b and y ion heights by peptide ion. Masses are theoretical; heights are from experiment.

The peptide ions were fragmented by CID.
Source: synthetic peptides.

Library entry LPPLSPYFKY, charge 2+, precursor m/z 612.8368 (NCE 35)
[556.295]=1.000 "y9^2"
[1014.529]=0.930 "y8"
[508.313]=0.310 "b5"
[915.497]=0.110 "b8"
[211.144]=0.100 "b2"
[804.393]=0.100 "y6"
[717.361]=0.090 "y5"
[421.281]=0.050 "b4"
[1043.592]=0.040 "b9"
[522.300]=0.030 "b9^2"
[917.477]=0.030 "y7"
[308.197]=0.020 "b3"
[310.176]=0.020 "y2"
[457.245]=0.020 "y3"
[768.429]=0.020 "b7"
[1111.582]=0.010 "y9"

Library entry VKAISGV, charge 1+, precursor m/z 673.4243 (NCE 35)
[412.292]=1.000 "b4"
[499.324]=0.961 "b5"
[556.345]=0.769 "b6"
[446.261]=0.442 "y5"
[574.356]=0.442 "y6"
[262.140]=0.346 "y3"
[228.171]=0.308 "b2"
[299.208]=0.231 "b3"
[375.224]=0.173 "y4"

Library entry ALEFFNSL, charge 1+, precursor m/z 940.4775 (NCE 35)
[809.383]=1.000 "b7"
[722.351]=0.540 "b6"
[608.308]=0.470 "b5"
[627.314]=0.390 "y5"
[756.356]=0.230 "y6"
[480.245]=0.170 "y4"
[461.239]=0.120 "b4"
[314.171]=0.030 "b3"
[869.440]=0.010 "y7"

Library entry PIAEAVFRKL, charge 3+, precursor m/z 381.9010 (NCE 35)
[467.279]=1.000 "y8^2"
[523.821]=0.360 "y9^2"
[563.366]=0.230 "y4"
[367.240]=0.160 "y6^2"
[482.261]=0.140 "b5"
[411.224]=0.100 "b4"
[211.144]=0.090 "b2"
[282.181]=0.090 "b3"
[431.761]=0.080 "y7^2"
[506.801]=0.060 "b9^2"
[416.298]=0.040 "y3"
[733.472]=0.040 "y6"
[331.721]=0.030 "y5^2"
[662.435]=0.030 "y5"
[581.329]=0.020 "b6"
[442.753]=0.010 "b8^2"